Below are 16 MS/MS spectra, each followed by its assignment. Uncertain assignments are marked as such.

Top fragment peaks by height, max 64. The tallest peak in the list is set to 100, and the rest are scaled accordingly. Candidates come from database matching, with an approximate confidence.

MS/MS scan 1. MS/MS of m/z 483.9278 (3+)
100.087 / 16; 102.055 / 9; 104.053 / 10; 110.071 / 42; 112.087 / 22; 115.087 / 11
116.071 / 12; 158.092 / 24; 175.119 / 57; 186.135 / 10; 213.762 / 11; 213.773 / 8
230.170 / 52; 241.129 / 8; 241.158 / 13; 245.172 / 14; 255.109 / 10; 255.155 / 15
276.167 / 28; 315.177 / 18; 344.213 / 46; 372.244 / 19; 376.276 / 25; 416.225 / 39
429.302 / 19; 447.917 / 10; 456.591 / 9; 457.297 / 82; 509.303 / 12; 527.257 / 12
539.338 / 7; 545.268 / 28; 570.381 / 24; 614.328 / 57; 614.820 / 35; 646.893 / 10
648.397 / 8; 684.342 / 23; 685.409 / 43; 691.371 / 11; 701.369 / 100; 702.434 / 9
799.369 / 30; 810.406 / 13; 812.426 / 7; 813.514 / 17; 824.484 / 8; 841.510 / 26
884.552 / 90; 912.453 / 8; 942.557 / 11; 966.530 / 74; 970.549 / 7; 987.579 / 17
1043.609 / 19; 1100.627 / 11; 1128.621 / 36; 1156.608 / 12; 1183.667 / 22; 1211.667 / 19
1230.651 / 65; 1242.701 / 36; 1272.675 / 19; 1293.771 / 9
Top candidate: (+229.16)-NLIDRETGM(+15.99)R
Probability: 99%
Modified residues: a TMT 6/10/11-plex tag on the N-terminus and oxidation on M9
Monoisotopic mass: 1448.7609 Da
Mass error: +0.5 ppm
Residues the ladder does not order: T7-G8
Explained peaks:
E immonium: 102.055
M immonium: 104.053
R-NH3 immonium: 112.087
y1-NH3: 158.092
y1: 175.119
intact tag: 230.170
y3-CH4SO: 315.177
b1: 344.213
y4-CH4SO: 416.225
a2: 429.302
b2: 457.297
y9-NH3^2: 545.268
b3: 570.381
b4: 685.409
y6-CH4SO: 701.369
a5: 813.514
b5-NH3: 824.484
b5: 841.510
a6: 942.557
b6: 970.549
a8: 1100.627
b8: 1128.621

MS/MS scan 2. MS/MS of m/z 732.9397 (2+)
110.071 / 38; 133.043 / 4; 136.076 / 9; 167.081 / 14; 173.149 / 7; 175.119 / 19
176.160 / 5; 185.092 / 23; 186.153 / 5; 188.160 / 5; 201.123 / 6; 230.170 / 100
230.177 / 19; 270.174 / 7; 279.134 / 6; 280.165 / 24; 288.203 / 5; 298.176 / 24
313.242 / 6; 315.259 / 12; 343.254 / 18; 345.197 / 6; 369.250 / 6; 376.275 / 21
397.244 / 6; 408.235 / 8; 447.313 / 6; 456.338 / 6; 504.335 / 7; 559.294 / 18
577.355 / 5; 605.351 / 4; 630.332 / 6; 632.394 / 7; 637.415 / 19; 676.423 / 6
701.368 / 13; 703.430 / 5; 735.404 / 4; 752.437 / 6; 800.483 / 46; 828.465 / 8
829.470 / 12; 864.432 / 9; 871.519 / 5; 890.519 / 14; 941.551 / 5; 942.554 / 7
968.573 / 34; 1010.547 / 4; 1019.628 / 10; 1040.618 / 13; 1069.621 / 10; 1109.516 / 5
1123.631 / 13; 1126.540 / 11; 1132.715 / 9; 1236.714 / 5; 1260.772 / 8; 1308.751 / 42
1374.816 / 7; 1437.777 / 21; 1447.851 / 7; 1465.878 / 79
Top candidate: (+229.16)-LLQEDLVHIR
Probability: 99%
Modified residues: a TMT 6/10/11-plex tag on the N-terminus
Monoisotopic mass: 1463.8663 Da
Mass error: -1.0 ppm
Residues the ladder does not order: Q3-E4
Explained peaks:
H immonium: 110.071
y1: 175.119
intact tag: 230.170
y2: 288.203
a1: 315.259
b1: 343.254
y3-NH3: 408.235
b2: 456.338
y5: 637.415
y6: 752.437
b5: 828.465
b6: 941.551
b7: 1040.618

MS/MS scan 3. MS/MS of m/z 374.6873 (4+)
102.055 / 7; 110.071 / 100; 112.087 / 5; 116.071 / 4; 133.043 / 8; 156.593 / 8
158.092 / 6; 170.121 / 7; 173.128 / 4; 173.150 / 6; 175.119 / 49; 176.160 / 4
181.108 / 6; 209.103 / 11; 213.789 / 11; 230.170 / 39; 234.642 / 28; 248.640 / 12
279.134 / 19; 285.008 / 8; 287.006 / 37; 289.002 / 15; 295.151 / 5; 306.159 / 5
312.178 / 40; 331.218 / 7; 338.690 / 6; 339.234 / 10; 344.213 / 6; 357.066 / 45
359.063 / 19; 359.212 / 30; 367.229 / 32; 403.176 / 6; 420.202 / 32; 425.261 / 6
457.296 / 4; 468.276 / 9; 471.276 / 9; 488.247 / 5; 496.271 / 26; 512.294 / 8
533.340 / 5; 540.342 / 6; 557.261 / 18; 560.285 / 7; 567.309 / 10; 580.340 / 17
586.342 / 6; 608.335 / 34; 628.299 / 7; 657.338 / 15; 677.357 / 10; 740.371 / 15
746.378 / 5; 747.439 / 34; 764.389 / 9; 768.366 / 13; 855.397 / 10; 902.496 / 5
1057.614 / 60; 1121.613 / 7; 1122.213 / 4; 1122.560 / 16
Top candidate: (+229.16)-SGPHC(+57.02)SESIHR
Probability: 99%
Modified residues: a TMT 6/10/11-plex tag on the N-terminus and carbamidomethylation on C5
Monoisotopic mass: 1494.7201 Da
Mass error: +0.0 ppm
Residues the ladder does not order: S1-P3
Explained peaks:
E immonium: 102.055
H immonium: 110.071
R-NH3 immonium: 112.087
C(cam) immonium: 133.043
y2^2: 156.593
y1-NH3: 158.092
y1: 175.119
intact tag: 230.170
y2-NH3: 295.151
y2: 312.178
y3: 425.261
b3: 471.276
y4: 512.294
a4: 580.340
b4: 608.335
a5: 740.371
b5: 768.366
b6: 855.397

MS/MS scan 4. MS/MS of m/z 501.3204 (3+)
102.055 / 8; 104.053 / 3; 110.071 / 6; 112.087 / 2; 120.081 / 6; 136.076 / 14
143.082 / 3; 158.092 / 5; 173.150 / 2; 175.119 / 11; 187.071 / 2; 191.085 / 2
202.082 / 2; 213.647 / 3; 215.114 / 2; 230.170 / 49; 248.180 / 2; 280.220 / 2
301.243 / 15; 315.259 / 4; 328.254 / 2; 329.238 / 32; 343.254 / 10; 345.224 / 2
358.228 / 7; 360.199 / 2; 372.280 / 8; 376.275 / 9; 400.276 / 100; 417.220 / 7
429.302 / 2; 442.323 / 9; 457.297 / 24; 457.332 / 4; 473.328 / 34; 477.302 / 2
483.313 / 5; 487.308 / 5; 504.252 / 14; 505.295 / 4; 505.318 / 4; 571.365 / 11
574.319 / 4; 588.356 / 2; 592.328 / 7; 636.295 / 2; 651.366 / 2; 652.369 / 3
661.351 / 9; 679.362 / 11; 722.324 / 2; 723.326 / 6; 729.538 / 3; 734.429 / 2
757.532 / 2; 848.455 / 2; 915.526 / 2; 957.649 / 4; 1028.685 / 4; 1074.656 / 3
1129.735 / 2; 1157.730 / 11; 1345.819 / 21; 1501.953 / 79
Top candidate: (+229.16)-K(+229.16)GLLSAEVAR
Probability: 90%
Modified residues: a TMT 6/10/11-plex tag on the N-terminus and a TMT 6/10/11-plex tag on K1
Monoisotopic mass: 1500.9394 Da
Mass error: +0.0 ppm
Residues the ladder does not order: G2-L3, L4-S5, V8-A9
Explained peaks:
E immonium: 102.055
R-NH3 immonium: 112.087
y1-NH3: 158.092
y1: 175.119
intact tag: 230.170
y3: 345.224
a3: 729.538
b3: 757.532
y9: 915.526
b5: 957.649
b6: 1028.685
a7: 1129.735
b7: 1157.730
parent: 1501.953

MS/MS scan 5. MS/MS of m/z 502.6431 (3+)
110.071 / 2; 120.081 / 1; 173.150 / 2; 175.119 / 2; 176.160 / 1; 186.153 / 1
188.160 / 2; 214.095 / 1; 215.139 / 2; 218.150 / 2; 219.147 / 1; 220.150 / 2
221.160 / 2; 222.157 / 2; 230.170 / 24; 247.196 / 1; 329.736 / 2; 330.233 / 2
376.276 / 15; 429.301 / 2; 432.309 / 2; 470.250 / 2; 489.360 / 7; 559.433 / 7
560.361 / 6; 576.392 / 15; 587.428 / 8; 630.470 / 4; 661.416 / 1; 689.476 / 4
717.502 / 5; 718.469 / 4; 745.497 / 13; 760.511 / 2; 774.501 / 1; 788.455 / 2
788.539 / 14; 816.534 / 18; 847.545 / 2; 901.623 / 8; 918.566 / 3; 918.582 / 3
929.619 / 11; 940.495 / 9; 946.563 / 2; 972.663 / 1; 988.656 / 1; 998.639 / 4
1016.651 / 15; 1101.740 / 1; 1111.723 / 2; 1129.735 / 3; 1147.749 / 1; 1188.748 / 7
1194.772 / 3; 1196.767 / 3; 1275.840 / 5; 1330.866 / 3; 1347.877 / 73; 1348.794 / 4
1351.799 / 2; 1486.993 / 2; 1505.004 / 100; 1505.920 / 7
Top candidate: (+229.16)-K(+229.16)MPMPSK(+229.16)
Probability: 90%
Modified residues: a TMT 6/10/11-plex tag on the N-terminus, a TMT 6/10/11-plex tag on K1 and a TMT 6/10/11-plex tag on K7
Monoisotopic mass: 1504.9078 Da
Mass error: -0.2 ppm
Residues the ladder does not order: P3-M4, P5-S6
Explained peaks:
intact tag: 230.170
y1: 376.276
a1: 559.433
y3: 560.361
b1: 587.428
b2: 718.469
y5: 788.455
a4: 918.566
b4: 946.563
parent: 1505.920

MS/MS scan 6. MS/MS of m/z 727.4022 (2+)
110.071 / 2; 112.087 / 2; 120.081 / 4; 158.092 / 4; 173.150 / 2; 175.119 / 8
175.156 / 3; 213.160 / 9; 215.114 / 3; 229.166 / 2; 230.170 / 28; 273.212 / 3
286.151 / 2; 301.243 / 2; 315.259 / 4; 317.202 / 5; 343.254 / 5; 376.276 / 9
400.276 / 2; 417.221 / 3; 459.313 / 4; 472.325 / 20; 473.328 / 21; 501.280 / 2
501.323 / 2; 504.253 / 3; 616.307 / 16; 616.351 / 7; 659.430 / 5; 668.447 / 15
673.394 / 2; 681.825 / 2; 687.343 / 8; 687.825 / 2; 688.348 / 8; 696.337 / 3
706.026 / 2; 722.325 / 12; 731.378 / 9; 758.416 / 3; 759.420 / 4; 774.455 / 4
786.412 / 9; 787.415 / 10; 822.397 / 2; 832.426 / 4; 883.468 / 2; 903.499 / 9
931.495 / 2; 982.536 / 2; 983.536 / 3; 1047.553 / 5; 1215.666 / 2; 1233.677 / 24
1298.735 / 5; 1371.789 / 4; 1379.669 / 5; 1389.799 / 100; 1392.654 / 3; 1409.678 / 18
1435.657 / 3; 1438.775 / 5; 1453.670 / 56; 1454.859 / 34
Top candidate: (+229.16)-LGTDDTVM(+15.99)K(+229.16)
Probability: 90%
Modified residues: a TMT 6/10/11-plex tag on the N-terminus, oxidation on M8 and a TMT 6/10/11-plex tag on K9
Monoisotopic mass: 1452.7900 Da
Mass error: -0.1 ppm
Residues the ladder does not order: none
Explained peaks:
intact tag: 230.170
a1: 315.259
b1: 343.254
y1: 376.276
b2: 400.276
y2-CH4SO: 459.313
a3: 473.328
b3: 501.323
b4: 616.351
y4-CH4SO: 659.430
b5: 731.378
y5-CH4SO: 774.455
b6: 832.426
a7: 903.499
b7: 931.495
y8-CH4SO: 1047.553

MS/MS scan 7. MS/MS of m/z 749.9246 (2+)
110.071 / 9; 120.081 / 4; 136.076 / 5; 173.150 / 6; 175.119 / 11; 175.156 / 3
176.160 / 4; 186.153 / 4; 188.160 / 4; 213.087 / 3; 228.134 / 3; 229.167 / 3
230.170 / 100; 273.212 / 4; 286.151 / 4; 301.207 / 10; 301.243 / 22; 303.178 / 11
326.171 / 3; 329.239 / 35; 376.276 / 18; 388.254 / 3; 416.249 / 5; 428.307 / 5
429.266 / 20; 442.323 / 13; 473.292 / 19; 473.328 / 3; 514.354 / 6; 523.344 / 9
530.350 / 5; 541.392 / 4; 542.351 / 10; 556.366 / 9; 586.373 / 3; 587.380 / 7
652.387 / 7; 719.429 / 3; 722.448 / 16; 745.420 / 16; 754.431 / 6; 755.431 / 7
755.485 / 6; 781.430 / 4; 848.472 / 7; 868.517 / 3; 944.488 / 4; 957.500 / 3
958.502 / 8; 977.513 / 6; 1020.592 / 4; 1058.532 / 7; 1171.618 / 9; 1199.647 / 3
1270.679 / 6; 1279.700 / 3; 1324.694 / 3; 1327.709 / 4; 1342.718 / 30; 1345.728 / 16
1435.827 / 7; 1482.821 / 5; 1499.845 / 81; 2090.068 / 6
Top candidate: (+229.16)-AQLPDLLSEQR
Probability: 99%
Modified residues: a TMT 6/10/11-plex tag on the N-terminus
Monoisotopic mass: 1497.8354 Da
Mass error: -0.5 ppm
Residues the ladder does not order: P4-D5, L6-E9
Explained peaks:
y1: 175.119
intact tag: 230.170
a1: 273.212
y2-NH3: 286.151
b1: 301.207
y2: 303.178
b2: 429.266
a3: 514.354
b3: 542.351
y6: 745.420
b5: 754.431
y8: 957.500

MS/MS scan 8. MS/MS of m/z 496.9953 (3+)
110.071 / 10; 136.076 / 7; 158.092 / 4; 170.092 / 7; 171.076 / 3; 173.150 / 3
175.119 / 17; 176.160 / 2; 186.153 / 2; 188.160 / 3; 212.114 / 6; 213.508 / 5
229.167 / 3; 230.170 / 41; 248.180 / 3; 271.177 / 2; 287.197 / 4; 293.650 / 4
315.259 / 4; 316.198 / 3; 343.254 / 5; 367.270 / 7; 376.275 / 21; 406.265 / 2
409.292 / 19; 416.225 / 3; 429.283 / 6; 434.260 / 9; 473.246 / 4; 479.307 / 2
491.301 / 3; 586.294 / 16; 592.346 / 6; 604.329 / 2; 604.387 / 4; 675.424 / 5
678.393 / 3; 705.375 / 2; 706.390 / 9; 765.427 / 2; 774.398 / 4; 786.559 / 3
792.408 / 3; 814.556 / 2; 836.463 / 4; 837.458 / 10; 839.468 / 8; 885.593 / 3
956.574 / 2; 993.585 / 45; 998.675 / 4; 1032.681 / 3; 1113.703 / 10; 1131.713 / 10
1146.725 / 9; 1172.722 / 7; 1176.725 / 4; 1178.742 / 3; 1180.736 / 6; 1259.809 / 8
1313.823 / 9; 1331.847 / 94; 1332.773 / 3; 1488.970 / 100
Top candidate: (+229.16)-INK(+229.16)ALDK(+229.16)
Probability: 90%
Modified residues: a TMT 6/10/11-plex tag on the N-terminus, a TMT 6/10/11-plex tag on K3 and a TMT 6/10/11-plex tag on K7
Monoisotopic mass: 1487.9644 Da
Mass error: -0.2 ppm
Residues the ladder does not order: none
Explained peaks:
intact tag: 230.170
a1: 315.259
b1: 343.254
y1: 376.275
y2: 491.301
y3: 604.387
y4: 675.424
a3: 786.559
b3: 814.556
b4: 885.593
b5: 998.675
y5: 1032.681
b6: 1113.703
y6: 1146.725
parent: 1488.970

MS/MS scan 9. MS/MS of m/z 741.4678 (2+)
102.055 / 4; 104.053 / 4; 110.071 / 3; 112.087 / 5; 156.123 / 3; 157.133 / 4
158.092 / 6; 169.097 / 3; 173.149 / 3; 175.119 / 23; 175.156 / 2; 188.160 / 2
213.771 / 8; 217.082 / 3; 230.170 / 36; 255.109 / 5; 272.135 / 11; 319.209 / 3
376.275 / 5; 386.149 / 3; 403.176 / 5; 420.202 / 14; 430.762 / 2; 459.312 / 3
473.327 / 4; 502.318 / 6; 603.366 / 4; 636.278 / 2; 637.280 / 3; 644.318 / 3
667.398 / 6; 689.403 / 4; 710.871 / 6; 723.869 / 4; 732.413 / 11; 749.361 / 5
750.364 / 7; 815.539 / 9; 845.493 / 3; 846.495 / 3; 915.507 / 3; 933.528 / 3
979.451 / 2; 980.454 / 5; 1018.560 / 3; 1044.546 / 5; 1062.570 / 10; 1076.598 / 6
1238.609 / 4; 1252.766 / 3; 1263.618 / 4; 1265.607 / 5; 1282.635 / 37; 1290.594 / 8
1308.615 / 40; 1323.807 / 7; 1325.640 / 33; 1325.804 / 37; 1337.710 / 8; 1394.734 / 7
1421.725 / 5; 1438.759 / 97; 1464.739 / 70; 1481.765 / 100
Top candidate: (+229.16)-LK(+229.16)DAYGK(+229.16)
Probability: 75%
Other possibilities: something unlisted (25%)
Explained peaks:
intact tag: 230.170
y1: 376.275
y4: 667.398
b3: 815.539

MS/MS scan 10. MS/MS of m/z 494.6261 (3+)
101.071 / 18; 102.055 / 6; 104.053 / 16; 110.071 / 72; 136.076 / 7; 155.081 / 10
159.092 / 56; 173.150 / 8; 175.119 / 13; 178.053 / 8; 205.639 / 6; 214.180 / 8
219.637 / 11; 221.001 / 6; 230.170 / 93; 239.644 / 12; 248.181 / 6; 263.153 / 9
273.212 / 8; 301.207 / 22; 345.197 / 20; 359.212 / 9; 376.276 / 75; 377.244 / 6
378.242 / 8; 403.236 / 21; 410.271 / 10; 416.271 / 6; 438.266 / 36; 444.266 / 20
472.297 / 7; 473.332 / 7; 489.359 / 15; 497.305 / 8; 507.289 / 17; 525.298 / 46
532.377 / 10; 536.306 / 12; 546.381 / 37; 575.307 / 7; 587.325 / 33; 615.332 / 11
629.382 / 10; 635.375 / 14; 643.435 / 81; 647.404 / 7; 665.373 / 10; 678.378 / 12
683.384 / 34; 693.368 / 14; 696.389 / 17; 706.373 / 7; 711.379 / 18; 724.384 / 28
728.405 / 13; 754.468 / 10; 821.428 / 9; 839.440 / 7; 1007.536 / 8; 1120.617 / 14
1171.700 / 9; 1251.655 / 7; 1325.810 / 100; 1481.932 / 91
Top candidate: (+229.16)-AHSWQPGIK(+229.16)
Probability: 99%
Modified residues: a TMT 6/10/11-plex tag on the N-terminus and a TMT 6/10/11-plex tag on K9
Monoisotopic mass: 1480.8556 Da
Mass error: +0.6 ppm
Residues the ladder does not order: none
Explained peaks:
Q immonium: 101.071
H immonium: 110.071
internal PG: 155.081
W immonium: 159.092
b2^2: 219.637
intact tag: 230.170
b3^2: 263.153
a1: 273.212
b1: 301.207
y1: 376.276
a2: 410.271
b2: 438.266
y2: 489.359
a3: 497.305
b3-H2O: 507.289
b3: 525.298
y3: 546.381
y4: 643.435
a4: 683.384
b4-H2O: 693.368
b4: 711.379
y5-NH3: 754.468
b5-H2O: 821.428
b5: 839.440

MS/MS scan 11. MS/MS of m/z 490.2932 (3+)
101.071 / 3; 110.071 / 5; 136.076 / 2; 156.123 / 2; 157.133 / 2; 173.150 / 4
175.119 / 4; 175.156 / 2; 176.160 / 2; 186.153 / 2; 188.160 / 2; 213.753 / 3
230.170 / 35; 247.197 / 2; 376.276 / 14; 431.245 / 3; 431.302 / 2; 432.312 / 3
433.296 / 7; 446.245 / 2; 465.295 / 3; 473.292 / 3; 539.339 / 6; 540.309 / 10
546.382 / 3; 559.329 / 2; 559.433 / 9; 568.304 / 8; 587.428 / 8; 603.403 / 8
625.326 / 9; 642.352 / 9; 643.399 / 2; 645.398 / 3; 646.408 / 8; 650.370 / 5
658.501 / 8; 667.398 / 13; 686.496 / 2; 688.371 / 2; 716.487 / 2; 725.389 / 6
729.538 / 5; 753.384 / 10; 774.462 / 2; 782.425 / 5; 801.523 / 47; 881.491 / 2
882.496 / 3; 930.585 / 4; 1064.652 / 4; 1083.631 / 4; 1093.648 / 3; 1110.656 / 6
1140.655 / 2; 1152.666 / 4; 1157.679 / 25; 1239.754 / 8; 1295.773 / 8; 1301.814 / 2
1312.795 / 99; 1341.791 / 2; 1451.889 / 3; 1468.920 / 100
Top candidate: (+229.16)-NSHGQLGLGK(+229.16)
Probability: 90%
Modified residues: a TMT 6/10/11-plex tag on the N-terminus and a TMT 6/10/11-plex tag on K10
Monoisotopic mass: 1467.8564 Da
Mass error: +1.0 ppm
Residues the ladder does not order: N1-S2
Explained peaks:
Q immonium: 101.071
H immonium: 110.071
intact tag: 230.170
y1: 376.276
b2: 431.245
y2: 433.296
a3: 540.309
y3: 546.382
b3: 568.304
y4: 603.403
b4: 625.326
y5: 716.487
a5: 725.389
b5: 753.384

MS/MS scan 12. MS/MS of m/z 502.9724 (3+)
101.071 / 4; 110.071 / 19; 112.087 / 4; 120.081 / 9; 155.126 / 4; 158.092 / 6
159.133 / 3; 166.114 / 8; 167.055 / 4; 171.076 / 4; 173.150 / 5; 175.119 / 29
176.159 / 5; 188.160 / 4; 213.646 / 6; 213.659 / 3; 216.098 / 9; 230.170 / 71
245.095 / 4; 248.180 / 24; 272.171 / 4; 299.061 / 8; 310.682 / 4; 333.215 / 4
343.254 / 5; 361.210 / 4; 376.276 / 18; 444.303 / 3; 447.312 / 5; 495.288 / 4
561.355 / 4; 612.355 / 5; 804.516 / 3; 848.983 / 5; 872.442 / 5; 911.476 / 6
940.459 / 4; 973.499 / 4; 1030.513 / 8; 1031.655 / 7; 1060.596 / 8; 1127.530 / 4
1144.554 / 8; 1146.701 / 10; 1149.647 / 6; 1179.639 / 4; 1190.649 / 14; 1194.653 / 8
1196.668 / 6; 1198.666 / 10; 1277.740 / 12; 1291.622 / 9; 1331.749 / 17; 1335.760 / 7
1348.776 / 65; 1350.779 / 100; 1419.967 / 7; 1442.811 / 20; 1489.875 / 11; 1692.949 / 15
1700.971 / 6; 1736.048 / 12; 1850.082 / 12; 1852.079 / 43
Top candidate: (+229.16)-MNK(+229.16)NNAK(+229.16)
Probability: 90%
Modified residues: a TMT 6/10/11-plex tag on the N-terminus, a TMT 6/10/11-plex tag on K3 and a TMT 6/10/11-plex tag on K7
Monoisotopic mass: 1505.8957 Da
Mass error: -0.2 ppm
Residues the ladder does not order: N2-N4
Explained peaks:
intact tag: 230.170
a1: 333.215
b1: 361.210
y1: 376.276
y2: 447.312
y3: 561.355
a3: 804.516
b5: 1060.596
y6: 1146.701

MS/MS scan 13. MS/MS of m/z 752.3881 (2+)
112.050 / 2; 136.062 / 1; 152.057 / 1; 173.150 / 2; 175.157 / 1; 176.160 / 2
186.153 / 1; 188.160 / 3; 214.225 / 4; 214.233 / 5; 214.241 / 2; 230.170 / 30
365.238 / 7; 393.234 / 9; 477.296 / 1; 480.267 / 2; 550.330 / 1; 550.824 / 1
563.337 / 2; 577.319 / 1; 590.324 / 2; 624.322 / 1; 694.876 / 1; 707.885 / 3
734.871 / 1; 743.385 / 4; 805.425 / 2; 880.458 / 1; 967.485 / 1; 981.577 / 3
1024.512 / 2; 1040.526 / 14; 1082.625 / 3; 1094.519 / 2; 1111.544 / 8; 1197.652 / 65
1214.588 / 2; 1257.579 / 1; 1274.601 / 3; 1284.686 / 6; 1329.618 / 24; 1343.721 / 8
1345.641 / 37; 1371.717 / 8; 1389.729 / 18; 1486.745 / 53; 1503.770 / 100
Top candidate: (+229.16)-YSGSK(+229.16)TDSSN
Probability: 99%
Modified residues: a TMT 6/10/11-plex tag on the N-terminus and a TMT 6/10/11-plex tag on K5
Monoisotopic mass: 1502.7618 Da
Mass error: -0.1 ppm
Residues the ladder does not order: none
Explained peaks:
intact tag: 230.170
a1: 365.238
b1: 393.234
b2: 480.267
b7-H2O^2: 590.324
b4: 624.322
parent-H2O^2: 743.385
y6: 880.458
y7: 967.485
b5: 981.577
y8: 1024.512
b6: 1082.625
y9-NH3: 1094.519
y9: 1111.544
b7: 1197.652
b8: 1284.686
a9: 1343.721
b9: 1371.717
parent: 1503.770

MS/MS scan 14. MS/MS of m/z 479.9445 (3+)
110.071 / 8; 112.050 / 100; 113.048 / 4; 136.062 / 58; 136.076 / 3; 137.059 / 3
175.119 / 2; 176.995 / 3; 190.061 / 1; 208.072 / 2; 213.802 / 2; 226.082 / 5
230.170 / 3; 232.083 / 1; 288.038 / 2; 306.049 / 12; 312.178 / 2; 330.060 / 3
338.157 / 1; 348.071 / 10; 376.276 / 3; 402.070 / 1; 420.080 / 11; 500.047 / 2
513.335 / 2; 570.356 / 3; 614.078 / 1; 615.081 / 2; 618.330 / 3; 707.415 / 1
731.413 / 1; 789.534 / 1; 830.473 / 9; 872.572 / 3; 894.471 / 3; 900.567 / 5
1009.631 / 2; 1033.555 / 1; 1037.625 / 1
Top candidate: (+229.16)-TGETIHGHK(+229.16)
Probability: 90%
Modified residues: a TMT 6/10/11-plex tag on the N-terminus and a TMT 6/10/11-plex tag on K9
Monoisotopic mass: 1436.8142 Da
Mass error: -1.7 ppm
Residues the ladder does not order: T1-T4
Explained peaks:
H immonium: 110.071
intact tag: 230.170
y1: 376.276
y2: 513.335
y3: 570.356
b4: 618.330
y4: 707.415
b5: 731.413
y7-NH3: 1033.555

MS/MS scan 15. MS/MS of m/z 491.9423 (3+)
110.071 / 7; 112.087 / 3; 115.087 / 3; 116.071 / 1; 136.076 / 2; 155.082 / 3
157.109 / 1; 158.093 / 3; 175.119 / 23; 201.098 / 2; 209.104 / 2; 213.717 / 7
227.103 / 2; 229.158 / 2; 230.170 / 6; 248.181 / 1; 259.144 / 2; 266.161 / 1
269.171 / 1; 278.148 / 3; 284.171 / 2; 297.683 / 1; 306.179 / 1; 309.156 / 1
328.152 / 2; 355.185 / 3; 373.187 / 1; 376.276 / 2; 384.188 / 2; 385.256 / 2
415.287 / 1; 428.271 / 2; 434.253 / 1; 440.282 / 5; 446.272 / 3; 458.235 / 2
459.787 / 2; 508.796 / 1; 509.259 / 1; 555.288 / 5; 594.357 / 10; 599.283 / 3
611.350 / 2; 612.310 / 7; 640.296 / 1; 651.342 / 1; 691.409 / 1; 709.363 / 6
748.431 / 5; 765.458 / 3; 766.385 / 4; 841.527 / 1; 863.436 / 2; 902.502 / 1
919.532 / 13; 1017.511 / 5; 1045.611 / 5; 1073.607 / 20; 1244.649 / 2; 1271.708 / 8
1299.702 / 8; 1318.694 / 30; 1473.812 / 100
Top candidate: (+229.16)-ARPGPGPGPGPER
Probability: 99%
Modified residues: a TMT 6/10/11-plex tag on the N-terminus
Monoisotopic mass: 1472.8051 Da
Mass error: -0.0 ppm
Residues the ladder does not order: A1-R2, P3-G4, P11-E12
Explained peaks:
R-NH3 immonium: 112.087
y1-H2O: 157.109
y1-NH3: 158.093
y1: 175.119
b2^2: 229.158
intact tag: 230.170
b3-NH3^2: 269.171
y5^2: 278.148
b4-NH3^2: 297.683
internal PGPG: 309.156
y7^2: 355.185
y3-NH3: 384.188
b2-NH3: 440.282
y4: 458.235
b9^2: 508.796
y11^2: 509.259
y5: 555.288
b4-NH3: 594.357
y6: 612.310
b5-NH3: 691.409
y7: 709.363
b6-NH3: 748.431
b6: 765.458
y8: 766.385
y9: 863.436
b8-NH3: 902.502
b8: 919.532
y11: 1017.511
a10: 1045.611
b10: 1073.607
a12: 1271.708
b12: 1299.702
parent: 1473.812

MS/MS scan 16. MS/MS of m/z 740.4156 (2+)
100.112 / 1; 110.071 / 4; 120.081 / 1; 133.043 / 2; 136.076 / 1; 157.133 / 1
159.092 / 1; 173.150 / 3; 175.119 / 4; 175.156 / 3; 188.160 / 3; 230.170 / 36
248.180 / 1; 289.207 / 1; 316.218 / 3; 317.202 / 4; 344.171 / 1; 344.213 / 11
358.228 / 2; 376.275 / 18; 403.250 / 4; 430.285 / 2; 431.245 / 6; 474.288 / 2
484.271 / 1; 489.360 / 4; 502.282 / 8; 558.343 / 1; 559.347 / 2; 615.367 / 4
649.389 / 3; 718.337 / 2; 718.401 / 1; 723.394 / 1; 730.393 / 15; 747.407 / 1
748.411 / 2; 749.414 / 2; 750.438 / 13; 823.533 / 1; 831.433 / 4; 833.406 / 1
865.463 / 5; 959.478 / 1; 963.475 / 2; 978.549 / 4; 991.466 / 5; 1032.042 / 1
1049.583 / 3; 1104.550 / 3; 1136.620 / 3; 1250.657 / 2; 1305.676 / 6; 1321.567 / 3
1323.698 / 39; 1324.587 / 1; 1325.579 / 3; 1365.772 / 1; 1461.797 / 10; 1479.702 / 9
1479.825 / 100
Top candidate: (+229.16)-NSALDTC(+57.02)IK(+229.16)
Probability: 99%
Modified residues: a TMT 6/10/11-plex tag on the N-terminus, carbamidomethylation on C7 and a TMT 6/10/11-plex tag on K9
Monoisotopic mass: 1478.8169 Da
Mass error: -0.1 ppm
Residues the ladder does not order: none
Explained peaks:
C(cam) immonium: 133.043
intact tag: 230.170
a1: 316.218
b1: 344.213
y1: 376.275
a2: 403.250
b2: 431.245
a3: 474.288
b3-H2O: 484.271
y2: 489.360
b3: 502.282
b4: 615.367
y3: 649.389
b5: 730.393
y4: 750.438
b6: 831.433
y5: 865.463
a7: 963.475
y6: 978.549
b7: 991.466
y7: 1049.583
b8: 1104.550
y8: 1136.620
parent: 1479.825

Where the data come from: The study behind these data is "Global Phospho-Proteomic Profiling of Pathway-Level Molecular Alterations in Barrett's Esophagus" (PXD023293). The sample was prepared from Homo sapiens. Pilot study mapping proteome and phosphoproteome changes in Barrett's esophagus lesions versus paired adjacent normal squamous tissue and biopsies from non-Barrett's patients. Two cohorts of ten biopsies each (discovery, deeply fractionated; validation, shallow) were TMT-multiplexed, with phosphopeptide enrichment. The protein sample was treated with trypsin for digestion. For these measurements the instrument was Q Exactive HF-X. The software merged each recognised isotope cluster into one peak at charge 1.